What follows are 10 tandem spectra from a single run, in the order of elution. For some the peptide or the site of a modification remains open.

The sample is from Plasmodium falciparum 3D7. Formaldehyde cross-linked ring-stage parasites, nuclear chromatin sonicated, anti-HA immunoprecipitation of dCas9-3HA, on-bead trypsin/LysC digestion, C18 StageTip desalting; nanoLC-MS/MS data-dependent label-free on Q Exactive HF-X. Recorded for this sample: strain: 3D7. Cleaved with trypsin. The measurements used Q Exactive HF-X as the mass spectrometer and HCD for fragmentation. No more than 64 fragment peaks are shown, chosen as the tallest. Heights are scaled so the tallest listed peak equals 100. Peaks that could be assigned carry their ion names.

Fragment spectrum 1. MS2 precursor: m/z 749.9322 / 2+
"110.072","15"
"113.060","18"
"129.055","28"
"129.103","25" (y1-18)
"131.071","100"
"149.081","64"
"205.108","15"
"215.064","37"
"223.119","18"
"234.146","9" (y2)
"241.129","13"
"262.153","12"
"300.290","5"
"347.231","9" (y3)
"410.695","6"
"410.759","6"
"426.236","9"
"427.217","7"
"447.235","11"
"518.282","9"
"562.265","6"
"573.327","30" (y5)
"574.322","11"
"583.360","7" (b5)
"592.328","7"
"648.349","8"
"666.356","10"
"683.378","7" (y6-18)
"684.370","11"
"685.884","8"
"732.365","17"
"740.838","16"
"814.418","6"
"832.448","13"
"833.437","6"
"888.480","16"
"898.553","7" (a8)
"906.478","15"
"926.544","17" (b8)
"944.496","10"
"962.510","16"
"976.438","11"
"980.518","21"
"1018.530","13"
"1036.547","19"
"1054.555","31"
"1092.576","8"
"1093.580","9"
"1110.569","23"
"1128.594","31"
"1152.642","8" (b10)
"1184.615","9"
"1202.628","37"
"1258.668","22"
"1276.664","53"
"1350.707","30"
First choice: RAEIISKQPELSK
Estimated confidence: good

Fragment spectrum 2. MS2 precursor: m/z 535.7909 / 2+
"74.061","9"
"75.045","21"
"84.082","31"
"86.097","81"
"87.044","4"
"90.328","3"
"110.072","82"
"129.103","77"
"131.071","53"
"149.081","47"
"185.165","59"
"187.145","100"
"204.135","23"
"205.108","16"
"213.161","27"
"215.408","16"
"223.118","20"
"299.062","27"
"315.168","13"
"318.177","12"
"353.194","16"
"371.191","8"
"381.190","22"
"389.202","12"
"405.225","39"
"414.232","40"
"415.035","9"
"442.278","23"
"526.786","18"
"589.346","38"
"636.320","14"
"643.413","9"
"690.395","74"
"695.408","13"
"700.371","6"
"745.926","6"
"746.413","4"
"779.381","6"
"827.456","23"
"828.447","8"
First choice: no confident match

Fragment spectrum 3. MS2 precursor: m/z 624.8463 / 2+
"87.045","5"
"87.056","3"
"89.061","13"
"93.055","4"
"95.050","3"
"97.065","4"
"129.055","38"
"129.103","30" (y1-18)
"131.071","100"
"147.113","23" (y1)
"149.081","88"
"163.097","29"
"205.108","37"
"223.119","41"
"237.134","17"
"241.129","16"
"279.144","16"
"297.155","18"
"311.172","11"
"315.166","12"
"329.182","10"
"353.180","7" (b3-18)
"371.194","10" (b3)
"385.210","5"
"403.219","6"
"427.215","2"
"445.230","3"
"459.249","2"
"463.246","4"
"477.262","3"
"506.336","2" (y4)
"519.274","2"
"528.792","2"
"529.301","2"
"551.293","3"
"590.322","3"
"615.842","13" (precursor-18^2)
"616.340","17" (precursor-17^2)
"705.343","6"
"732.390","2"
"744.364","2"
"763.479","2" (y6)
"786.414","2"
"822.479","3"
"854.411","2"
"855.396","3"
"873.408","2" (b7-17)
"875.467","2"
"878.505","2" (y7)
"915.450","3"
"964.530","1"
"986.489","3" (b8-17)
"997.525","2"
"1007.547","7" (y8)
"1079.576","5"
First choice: QLEDEKFIVK
Estimated confidence: fair

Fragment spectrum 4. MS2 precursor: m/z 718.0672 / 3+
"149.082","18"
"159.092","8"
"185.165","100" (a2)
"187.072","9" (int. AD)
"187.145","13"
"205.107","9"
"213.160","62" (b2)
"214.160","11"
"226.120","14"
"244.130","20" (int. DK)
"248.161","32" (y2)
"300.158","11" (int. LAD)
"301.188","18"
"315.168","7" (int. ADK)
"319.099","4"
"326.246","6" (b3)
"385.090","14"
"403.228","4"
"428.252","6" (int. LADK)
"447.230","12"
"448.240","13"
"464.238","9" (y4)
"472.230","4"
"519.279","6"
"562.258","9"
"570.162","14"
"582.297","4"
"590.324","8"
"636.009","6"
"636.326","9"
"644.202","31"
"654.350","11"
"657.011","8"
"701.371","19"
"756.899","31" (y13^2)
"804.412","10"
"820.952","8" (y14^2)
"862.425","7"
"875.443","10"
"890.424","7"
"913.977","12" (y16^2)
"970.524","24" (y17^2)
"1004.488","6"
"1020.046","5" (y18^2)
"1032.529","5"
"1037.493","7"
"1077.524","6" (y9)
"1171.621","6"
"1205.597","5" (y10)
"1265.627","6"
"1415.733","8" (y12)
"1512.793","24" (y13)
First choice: IVLADKPPIQEENKITDTK
Estimated confidence: firm

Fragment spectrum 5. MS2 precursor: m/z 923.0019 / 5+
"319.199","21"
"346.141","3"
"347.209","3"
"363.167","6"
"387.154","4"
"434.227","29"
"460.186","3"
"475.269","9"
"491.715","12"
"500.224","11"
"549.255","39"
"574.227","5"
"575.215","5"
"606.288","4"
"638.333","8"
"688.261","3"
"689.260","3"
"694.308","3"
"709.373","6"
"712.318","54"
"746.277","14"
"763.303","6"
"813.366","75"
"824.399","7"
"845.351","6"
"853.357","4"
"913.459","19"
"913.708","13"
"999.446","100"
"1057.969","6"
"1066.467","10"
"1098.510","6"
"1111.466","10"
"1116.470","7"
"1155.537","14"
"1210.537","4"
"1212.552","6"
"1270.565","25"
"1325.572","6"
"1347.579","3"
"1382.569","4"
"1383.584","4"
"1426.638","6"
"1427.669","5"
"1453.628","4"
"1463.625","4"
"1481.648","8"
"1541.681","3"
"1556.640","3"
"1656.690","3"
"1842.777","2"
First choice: none found

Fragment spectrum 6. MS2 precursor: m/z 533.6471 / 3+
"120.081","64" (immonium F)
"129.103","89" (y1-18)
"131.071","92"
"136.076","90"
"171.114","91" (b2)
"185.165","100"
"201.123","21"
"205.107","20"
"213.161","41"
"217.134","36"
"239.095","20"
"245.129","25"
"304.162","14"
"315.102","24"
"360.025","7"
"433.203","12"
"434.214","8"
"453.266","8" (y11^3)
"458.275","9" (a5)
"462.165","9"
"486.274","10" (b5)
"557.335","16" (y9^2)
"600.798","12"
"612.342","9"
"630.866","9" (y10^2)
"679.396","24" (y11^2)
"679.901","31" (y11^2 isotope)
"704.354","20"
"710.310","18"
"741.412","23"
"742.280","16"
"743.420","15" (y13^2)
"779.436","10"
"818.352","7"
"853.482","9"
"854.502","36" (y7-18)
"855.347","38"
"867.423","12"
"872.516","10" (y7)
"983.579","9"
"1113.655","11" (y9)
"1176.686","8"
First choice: LGAPFLQNLKEQLK
Estimated confidence: good

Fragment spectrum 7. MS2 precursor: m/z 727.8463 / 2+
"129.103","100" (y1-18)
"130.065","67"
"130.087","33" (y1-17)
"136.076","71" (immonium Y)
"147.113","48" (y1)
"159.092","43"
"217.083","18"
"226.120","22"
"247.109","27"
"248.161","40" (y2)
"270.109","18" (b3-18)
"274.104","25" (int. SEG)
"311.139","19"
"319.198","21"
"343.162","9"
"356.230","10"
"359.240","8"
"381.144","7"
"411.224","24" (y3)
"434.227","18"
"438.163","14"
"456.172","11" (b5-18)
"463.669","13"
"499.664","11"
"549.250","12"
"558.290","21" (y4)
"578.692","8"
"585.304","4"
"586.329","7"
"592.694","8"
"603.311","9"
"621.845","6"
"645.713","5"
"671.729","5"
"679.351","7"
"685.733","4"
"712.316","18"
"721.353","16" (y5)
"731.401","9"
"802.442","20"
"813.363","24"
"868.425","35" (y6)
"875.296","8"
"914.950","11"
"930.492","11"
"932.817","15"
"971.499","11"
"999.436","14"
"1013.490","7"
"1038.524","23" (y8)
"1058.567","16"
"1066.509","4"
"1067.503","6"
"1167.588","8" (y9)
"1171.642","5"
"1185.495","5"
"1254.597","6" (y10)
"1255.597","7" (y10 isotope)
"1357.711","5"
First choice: EASEGIFYFYTK
Estimated confidence: firm
Another precursor seems to contribute: NKLNDLEDALQQAKEDLAR (3+), giving b3 356.230, y3 359.240, y5 603.311, y6 731.401, y7 802.442, b9 1013.490, y10 1171.642, y12 1357.711

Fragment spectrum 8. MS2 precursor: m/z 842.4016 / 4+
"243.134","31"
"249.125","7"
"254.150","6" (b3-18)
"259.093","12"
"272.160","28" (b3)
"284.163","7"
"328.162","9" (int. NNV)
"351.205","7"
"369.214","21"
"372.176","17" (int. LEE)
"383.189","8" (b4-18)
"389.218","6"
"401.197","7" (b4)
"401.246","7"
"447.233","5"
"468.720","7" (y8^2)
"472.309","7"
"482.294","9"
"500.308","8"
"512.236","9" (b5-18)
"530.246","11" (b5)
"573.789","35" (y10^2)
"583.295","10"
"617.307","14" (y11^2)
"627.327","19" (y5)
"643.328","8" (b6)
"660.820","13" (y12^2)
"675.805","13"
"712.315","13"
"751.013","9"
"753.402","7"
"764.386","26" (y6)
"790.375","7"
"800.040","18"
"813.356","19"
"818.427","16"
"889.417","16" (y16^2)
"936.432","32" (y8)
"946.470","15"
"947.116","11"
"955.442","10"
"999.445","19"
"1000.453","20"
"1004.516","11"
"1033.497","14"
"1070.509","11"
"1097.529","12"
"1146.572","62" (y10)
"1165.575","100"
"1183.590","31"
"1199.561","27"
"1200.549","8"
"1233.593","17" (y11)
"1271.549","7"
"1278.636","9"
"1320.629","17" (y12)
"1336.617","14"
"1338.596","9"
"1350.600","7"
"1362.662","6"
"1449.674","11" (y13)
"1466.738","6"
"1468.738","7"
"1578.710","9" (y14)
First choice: SALEELNNVFTNKEAQEESSPIGDHGTFFR
Estimated confidence: good

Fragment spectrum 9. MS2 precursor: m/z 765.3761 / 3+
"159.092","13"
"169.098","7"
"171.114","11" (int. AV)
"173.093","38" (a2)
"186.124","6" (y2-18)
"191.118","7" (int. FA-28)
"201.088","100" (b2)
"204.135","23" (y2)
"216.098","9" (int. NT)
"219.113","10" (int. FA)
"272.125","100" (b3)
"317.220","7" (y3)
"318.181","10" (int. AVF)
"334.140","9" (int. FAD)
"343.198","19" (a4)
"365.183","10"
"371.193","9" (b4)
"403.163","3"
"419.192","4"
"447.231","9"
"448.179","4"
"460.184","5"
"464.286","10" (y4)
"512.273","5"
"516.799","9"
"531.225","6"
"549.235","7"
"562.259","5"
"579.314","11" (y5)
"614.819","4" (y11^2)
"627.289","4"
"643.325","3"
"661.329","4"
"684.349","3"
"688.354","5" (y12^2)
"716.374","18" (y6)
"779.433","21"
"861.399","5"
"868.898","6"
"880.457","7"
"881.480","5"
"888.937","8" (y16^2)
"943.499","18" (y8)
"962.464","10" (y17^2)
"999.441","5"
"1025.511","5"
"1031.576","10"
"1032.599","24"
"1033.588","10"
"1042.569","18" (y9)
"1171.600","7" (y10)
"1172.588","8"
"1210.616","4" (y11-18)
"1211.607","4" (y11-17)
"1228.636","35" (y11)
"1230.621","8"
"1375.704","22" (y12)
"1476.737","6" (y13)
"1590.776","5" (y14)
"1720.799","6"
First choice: AEAVFADNTFGEVNLHDFIGK
Estimated confidence: firm

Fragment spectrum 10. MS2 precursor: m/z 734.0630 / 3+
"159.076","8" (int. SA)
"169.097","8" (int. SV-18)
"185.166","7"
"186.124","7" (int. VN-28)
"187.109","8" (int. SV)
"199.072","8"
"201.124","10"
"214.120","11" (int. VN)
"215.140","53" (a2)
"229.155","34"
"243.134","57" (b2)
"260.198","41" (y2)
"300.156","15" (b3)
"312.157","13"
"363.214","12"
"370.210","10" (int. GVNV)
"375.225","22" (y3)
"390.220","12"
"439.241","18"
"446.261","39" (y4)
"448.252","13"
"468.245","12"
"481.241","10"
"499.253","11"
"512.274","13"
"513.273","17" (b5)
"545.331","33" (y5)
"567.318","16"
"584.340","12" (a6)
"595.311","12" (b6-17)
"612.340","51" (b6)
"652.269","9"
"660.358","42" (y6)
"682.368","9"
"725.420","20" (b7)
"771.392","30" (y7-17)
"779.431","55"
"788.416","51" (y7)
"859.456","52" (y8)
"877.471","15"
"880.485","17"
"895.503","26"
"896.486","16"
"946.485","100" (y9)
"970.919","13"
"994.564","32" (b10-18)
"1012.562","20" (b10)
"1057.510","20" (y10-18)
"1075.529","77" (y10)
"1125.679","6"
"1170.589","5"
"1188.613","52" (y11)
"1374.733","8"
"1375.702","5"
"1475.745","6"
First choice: IEGVNVLTSVIESAQDVADLK
Estimated confidence: firm